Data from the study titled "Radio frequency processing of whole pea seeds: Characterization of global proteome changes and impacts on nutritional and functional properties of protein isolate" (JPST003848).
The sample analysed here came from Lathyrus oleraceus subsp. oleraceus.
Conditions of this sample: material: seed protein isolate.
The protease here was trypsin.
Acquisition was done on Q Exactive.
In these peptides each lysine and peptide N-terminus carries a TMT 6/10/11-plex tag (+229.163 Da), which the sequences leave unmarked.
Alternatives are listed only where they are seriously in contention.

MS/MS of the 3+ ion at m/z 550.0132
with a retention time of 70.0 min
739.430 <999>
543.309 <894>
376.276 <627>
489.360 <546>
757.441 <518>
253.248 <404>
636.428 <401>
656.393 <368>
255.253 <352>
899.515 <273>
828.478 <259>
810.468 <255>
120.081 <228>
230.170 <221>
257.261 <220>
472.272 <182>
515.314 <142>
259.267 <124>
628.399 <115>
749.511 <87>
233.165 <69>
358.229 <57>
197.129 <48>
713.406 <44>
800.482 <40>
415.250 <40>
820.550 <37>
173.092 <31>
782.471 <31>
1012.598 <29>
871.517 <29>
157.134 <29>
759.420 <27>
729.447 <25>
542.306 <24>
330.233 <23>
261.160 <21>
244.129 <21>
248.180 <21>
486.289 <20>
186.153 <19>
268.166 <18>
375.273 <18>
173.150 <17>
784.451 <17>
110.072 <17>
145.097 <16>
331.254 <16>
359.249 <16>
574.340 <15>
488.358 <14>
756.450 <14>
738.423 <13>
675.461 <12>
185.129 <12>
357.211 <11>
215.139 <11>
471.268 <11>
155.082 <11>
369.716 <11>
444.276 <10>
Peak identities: 376.276 [y1], 489.360 [y2], 636.428 [y3], 749.511 [y4], 820.550 [y5], 358.229 [b1], 415.250 [b2], 472.272 [b3], 543.309 [b4], 656.393 [b5], 757.441 [b6], 828.478 [b7], 899.515 [b8], 1012.598 [b9], 359.249 [y1-NH3], 739.430 [b6-H2O], 810.468 [b7-H2O], 330.233 [a1], 444.276 [a3], 515.314 [a4], 628.399 [a5], 729.447 [a6], 800.482 [a7], 871.517 [a8], 145.097 [internal TA-CO], 155.082 [internal TA-H2O], 157.134 [internal AI-CO], 173.092 [internal TA], 185.129 [internal AI], 197.129 [internal IT-H2O], 215.139 [internal IT], 233.165 [internal LF-CO], 244.129 [internal TAA], 261.160 [internal LF], 357.211 [internal AITA], 120.081 [imm(F)], 230.170 [tag ion]
Peptide call: QGGAITAALFLK - 0.99
Formula: C71[13C]8H132N16[15N]2O19
Theoretical neutral mass: 1647.0125 Da
Precursor error: +3.2 ppm
Explained intensity: 82%
Cleavages seen: 11 of 11
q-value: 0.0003
From protein: Leucine aminopeptidase 1 (KIW84_010593, A0A9D4YLM9)
Neutral mass: 1647.018 Da